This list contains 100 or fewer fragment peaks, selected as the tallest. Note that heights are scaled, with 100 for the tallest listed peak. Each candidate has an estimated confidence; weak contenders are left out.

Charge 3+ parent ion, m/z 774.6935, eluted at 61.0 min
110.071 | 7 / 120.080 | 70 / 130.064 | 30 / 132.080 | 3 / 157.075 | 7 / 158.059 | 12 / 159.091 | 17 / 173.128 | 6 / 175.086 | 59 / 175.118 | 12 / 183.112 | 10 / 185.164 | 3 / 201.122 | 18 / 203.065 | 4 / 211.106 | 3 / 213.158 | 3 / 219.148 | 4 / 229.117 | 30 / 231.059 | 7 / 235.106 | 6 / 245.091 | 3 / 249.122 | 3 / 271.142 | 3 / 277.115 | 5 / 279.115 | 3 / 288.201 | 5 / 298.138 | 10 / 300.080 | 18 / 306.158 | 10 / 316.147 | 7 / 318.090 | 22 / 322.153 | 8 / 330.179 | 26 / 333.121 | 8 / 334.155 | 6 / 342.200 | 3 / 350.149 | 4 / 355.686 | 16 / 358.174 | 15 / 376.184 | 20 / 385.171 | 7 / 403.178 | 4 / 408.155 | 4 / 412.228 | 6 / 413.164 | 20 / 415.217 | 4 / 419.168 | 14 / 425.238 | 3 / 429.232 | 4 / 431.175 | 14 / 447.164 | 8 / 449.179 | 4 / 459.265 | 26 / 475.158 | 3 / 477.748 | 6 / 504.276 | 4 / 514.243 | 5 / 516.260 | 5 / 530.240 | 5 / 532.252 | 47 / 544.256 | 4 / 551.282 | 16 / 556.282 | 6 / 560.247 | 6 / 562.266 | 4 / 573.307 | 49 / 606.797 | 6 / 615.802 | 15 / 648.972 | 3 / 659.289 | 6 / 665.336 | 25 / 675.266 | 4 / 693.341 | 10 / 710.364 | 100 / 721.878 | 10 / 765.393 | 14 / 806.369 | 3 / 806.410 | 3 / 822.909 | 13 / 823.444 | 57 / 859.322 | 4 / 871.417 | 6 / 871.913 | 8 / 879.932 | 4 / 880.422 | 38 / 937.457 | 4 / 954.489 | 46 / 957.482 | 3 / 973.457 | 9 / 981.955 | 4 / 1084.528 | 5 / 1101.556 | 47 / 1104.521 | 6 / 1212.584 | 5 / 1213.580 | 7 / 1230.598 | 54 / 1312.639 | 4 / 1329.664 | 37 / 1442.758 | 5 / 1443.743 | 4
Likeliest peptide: LDFWDDSIVEFMIHNGNLR picked at isotope +1, probability 90%
Molecular formula: C105H153N27O31S
Backbone bonds with an ion: 16 of 18
Protein match: Arf-GAP with dual PH domain-containing protein 2 (ADAP2, Q9NPF8)
Species: Homo sapiens
Neutral mass: 2321.059 Da (M+1 peak)
Interpreted peaks:
110.071  imm H
120.080  imm F
159.091  imm W
175.118  y1
185.164  int. IV-CO
201.122  a2
203.065  int. DS
211.106  b2-H2O
213.158  int. IV
229.117  b2
231.059  int. DD
249.122  int. EF-CO
277.115  int. EF
279.115  int. FM
288.201  y2
298.138  int. DSI-H2O
300.080  int. DDS-H2O
306.158  int. FW-CO
316.147  int. DSI
318.090  int. DDS
334.155  int. FW
342.200  int. IVE
355.686  y6++
358.174  b3-H2O
376.184  b3
408.155  int. EFM
412.228  y7++
415.217  int. DSIV
429.232  int. SIVE
431.175  int. DDSI
449.179  int. DFW
459.265  y4
477.748  y8++
544.256  b4-H2O
551.282  y9++
556.282  y5-NH3
562.266  b4
573.307  y5
606.797  y10-H2O++
615.802  y10++
665.336  y11++
693.341  y6-NH3
710.364  y6
721.878  y12++
765.393  y13++
822.909  y14++
823.444  y7
871.417  y15-H2O++
871.913  y15-NH3++
880.422  y15++
937.457  y8-NH3
954.489  y8
973.457  y16++
1084.528  y9-NH3
1101.556  y9
1212.584  y10-H2O
1213.580  y10-NH3
1230.598  y10
1312.639  y11-NH3
1329.664  y11
1442.758  y12

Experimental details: Organism: Homo sapiens. The proteins were cleaved with trypsin. Acquired with HCD fragmentation.